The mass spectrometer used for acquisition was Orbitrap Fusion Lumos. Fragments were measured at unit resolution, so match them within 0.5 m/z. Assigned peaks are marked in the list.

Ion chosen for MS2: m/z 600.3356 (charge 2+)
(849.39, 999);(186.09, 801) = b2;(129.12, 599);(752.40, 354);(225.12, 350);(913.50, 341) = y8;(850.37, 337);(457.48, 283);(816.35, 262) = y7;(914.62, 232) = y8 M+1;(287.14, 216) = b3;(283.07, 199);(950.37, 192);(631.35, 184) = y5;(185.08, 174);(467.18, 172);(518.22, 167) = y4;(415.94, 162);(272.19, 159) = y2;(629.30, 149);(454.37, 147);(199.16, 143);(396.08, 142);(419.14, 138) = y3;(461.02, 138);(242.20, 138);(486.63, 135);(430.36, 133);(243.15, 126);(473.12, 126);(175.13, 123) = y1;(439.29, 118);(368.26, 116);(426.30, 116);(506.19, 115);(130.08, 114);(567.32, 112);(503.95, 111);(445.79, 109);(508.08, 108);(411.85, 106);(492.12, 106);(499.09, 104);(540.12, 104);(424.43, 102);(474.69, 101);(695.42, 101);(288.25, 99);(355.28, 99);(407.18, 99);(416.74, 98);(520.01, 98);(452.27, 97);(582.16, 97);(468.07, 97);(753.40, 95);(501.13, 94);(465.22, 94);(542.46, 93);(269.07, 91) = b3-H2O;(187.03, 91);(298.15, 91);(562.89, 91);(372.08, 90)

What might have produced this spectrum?
* GKTPGQIVM[+15.9949]PR [secure, 99%]

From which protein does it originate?
Inosine triphosphate pyrophosphatase (Itpa, D3ZW55), residues 134 to 144.